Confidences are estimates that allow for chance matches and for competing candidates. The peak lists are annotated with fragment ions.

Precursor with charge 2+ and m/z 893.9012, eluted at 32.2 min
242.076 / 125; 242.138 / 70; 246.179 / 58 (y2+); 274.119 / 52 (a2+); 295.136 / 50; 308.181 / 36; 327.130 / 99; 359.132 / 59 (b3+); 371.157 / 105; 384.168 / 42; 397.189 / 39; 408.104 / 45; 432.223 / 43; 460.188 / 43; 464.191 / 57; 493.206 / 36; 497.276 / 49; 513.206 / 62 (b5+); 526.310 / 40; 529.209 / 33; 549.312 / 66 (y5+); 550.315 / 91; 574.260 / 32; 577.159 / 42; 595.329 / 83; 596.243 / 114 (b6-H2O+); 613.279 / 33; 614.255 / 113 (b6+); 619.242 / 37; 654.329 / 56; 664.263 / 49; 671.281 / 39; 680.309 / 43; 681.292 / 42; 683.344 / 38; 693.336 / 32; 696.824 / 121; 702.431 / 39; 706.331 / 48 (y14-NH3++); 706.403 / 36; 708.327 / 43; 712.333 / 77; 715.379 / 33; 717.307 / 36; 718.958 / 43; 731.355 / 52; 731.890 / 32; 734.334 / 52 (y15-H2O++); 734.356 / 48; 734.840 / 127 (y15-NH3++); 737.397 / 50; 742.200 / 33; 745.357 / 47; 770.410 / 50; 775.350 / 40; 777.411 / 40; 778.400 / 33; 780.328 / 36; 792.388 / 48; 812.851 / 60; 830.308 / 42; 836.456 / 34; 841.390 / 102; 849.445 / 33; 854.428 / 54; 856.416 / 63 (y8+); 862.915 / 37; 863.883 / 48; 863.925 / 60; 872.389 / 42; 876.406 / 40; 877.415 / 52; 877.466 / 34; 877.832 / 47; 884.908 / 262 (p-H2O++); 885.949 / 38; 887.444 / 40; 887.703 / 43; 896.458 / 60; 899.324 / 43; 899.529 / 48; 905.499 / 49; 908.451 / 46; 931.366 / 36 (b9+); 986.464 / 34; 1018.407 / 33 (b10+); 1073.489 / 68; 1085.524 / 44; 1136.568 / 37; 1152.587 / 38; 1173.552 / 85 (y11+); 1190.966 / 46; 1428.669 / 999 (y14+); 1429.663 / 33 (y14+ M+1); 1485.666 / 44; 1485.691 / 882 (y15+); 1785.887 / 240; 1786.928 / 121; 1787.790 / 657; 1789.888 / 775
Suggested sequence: DWGPGTTTDSGYGM[Oxidation]VVK (99%)
Modified residues: oxidation on M14; Molecular formula: C77H115N19O28S; Mass error: -0.1 ppm; Share of listed intensity explained: 36%; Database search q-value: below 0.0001; From protein: Prolyl endopeptidase family (CCNA_03801, A0A0H3CCK4); Protein positions: 248-264; Species: Caulobacter vibrioides; Measured neutral mass: 1785.788 Da; Order taken from the database: D1-W2, P4-G5, T7-D9, G11-Y12, G13-V15, V16-K17

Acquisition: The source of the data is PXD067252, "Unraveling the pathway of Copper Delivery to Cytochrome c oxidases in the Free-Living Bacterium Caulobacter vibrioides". The sample derives from Caulobacter vibrioides NA1000. Sample conditions: strain: NA1000; material: whole cells. Protease used: trypsin. Instrument = timsTOF Pro.